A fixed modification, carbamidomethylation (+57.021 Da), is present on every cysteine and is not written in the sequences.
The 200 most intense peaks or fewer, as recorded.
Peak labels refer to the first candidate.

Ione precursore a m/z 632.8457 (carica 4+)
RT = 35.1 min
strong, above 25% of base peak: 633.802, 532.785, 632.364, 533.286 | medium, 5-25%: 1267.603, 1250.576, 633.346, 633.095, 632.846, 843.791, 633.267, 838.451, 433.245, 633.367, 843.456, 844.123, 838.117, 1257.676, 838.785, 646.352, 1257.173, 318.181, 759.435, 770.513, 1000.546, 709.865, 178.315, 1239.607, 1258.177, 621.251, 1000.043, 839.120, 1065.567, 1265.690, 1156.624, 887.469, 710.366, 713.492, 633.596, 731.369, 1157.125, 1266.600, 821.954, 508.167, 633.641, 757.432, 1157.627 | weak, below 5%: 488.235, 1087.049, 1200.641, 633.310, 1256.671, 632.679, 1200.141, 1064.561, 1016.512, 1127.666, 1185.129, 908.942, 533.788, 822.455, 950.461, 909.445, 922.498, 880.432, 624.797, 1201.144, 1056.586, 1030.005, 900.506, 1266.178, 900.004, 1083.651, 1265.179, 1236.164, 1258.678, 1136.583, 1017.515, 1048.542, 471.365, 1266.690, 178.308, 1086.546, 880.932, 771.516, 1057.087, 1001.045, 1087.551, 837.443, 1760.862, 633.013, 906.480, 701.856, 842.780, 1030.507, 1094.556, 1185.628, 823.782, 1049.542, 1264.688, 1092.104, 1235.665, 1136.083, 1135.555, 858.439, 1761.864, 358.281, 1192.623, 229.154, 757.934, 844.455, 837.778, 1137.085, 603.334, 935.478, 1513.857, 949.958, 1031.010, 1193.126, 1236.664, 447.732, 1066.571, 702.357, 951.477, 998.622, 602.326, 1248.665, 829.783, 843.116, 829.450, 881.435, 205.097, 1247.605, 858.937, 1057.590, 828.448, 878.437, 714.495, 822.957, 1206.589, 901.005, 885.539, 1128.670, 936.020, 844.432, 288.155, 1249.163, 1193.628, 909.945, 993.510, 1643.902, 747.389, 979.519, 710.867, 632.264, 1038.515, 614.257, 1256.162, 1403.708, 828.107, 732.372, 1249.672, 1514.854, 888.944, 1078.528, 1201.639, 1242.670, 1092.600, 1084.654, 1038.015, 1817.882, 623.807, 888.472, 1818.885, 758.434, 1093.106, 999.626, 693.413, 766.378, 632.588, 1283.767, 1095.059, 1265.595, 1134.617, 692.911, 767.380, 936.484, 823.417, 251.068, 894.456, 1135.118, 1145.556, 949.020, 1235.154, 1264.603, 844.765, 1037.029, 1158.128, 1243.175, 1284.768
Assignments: 747.389 is y7+, 709.865 is y12++, 1038.015 is y18++, 1094.556 is y19++ +I, 731.369 is z7+, 887.469 is z8+ +R, 1016.512 is z9+ +E, 1145.556 is z10+ +E, 623.807 is z11++ +T, 701.856 is z12++ +R, 766.378 is z13++ +E, 880.432 is z15++ +DL, 908.942 is z16++ +G, 1030.005 is z18++ +IE, 1086.546 is z19++ +I, 1136.083 is z20++ +V, 1192.623 is z21++ +L, 358.281 is c3+ +KLV, 471.365 is c4+ +I, 713.492 is c6+ +IE, 770.513 is c7+ +G, 885.539 is c8+ +D, 998.622 is c9+ +L, 1127.666 is c10+ +E, 1283.767 is c11+ +R, 692.911 is c12++ +T, 1513.857 is c13+ +E, 757.432 is c13++, 821.954 is c14++ +E, 900.004 is c15++ +R, 1000.043 is c17++ +AE, 1056.586 is c18++ +L, 1092.104 is c19++ +A, 1156.624 is c20++ +E, 1200.141 is c21++ +S, 732.372 is z7+H+, 888.472 is z8+H+, 1017.515 is z9+H+, 1247.605 is z11+H+, 1403.708 is z12+H+, 1760.862 is z15+H+, 1817.882 is z16+H+, 632.846 is p++++, 843.456 is p+++, 1264.688 is p++, 633.095 is p++++ M+1, 633.346 is p++++ M+2, 633.596 is p++++ M+3, 693.413 is c12++ M+1, 702.357 is z12++ M+1, 710.366 is y12++ M+1, 710.867 is y12++ M+2, 714.495 is c6+ M+1, 757.934 is c13++ M+1, 758.434 is c13++ M+2, 771.516 is c7+ M+1, 822.455 is c14++ M+1, 822.957 is c14++ M+2, 843.791 is p+++ M+1, 844.123 is p+++ M+2, 844.455 is p+++ M+3, 880.932 is z15++ M+1, 881.435 is z15++ M+2, 900.506 is c15++ M+1, 901.005 is c15++ M+2, 909.445 is z16++ M+1, 909.945 is z16++ M+2, 999.626 is c9+ M+1, 1000.546 is c17++ M+1, 1001.045 is c17++ M+2, 1030.507 is z18++ M+1, 1031.010 is z18++ M+2, 1038.515 is y18++ M+1, 1057.087 is c18++ M+1, 1057.590 is c18++ M+2, 1087.049 is z19++ M+1, 1087.551 is z19++ M+2, 1092.600 is c19++ M+1, 1093.106 is c19++ M+2, 1095.059 is y19++ M+1, 1128.670 is c10+ M+1, 1136.583 is z20++ M+1, 1137.085 is z20++ M+2, 1157.125 is c20++ M+1, 1157.627 is c20++ M+2, 1158.128 is c20++ M+3, 1193.126 is z21++ M+1, 1193.628 is z21++ M+2, 1200.641 is c21++ M+1, 1201.144 is c21++ M+2, 1201.639 is c21++ M+3, 1265.179 is p++ M+1, 1265.690 is p++ M+2, 1284.768 is c11+ M+1, 1514.854 is c13+ M+1, 1761.864 is z15+H+ M+1, 1818.885 is z16+H+ M+1
Interpretation: KLVIIEGDLERTEERAELAESK - secure
Monoisotopic mass: 2527.3493 Da
Error: +1.7 ppm
Share of listed intensity explained: 38%
Bonds covered: 19 of 21
Source protein: Tropomyosin alpha-3 chain (TPM3, P06753)
Taxon: Homo sapiens

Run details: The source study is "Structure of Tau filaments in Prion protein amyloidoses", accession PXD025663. The sample is from Homo sapiens. The peptides result from digestion with trypsin. Fragmentation was carried out by EThcD, with Orbitrap Fusion Lumos as the instrument.